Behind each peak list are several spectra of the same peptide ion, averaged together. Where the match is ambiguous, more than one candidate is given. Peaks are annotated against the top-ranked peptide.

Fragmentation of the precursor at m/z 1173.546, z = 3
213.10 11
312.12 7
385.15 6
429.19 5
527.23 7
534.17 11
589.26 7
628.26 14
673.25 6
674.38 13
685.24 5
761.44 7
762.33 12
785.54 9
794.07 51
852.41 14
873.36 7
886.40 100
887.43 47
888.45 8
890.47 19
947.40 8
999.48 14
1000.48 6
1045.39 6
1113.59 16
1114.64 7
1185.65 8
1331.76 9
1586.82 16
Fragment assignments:
m/z 534.17: b5
m/z 674.38: y6
m/z 794.07: y15++
m/z 852.41: b16++
m/z 873.36: b8-NH3
m/z 886.40: y8
m/z 887.43: y8 iso1
m/z 890.47: b8
m/z 947.40: b9
m/z 999.48: y9
m/z 1000.48: y9 iso1
m/z 1113.59: y10
m/z 1114.64: y10 iso1
m/z 1331.76: y12
m/z 1586.82: y15
Call: GGQQYQDLGPENATEN[Deamidated]TQPASM[Oxidation]ANIPDVDVITK
Probability correct: 40%
Other contenders: GGQQYQDLGPEN[Deamidated]ATENTQPASM[Oxidation]ANIPDVDVITK 35%; GGQQYQDLGPENATENTQ[Deamidated]PASM[Oxidation]ANIPDVDVITK 15%
The peaks do not settle the modification site.

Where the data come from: Sample from Zea mays. Frag. method: HCD. The fragment scans are low resolution (about ±0.5 m/z).